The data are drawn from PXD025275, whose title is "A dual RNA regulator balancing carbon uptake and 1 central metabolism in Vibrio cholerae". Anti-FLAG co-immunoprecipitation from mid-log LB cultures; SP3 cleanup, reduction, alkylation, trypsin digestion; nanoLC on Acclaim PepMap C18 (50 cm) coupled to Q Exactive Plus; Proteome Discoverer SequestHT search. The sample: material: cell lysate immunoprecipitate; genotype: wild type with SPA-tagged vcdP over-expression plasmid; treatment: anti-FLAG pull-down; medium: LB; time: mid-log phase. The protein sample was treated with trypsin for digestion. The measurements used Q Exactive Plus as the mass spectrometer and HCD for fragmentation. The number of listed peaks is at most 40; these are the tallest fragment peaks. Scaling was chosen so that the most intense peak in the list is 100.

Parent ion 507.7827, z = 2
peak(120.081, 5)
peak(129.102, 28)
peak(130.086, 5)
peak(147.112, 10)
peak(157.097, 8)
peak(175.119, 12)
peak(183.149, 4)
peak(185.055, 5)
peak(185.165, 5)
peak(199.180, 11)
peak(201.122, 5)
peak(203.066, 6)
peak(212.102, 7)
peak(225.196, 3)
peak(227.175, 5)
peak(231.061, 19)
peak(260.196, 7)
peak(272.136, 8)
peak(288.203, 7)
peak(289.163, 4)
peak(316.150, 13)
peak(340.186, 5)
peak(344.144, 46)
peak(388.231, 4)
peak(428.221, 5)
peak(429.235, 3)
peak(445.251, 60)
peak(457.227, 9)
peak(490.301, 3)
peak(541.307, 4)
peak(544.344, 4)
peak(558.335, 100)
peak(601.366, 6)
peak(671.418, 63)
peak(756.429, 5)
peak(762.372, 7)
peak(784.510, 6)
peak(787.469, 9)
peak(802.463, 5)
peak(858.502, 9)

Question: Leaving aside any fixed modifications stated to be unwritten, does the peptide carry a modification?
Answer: Negative.

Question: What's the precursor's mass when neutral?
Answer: From (m/z − 1.00728) × 2 we get 1013.551 Da.

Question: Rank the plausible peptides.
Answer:
* DDIIIGVNR, 99%

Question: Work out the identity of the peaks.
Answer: 175.119 y1, 289.163 y2, 388.231 y3, 445.251 y4, 558.335 y5, 671.418 y6, 231.061 b2, 344.144 b3, 457.227 b4, 272.136 y2-NH3, 428.221 y4-NH3, 541.307 y5-NH3, 203.066 a2, 316.150 a3, 429.235 a4, 129.102 internal GV-CO, 157.097 internal GV, 199.180 internal II-CO, 227.175 internal II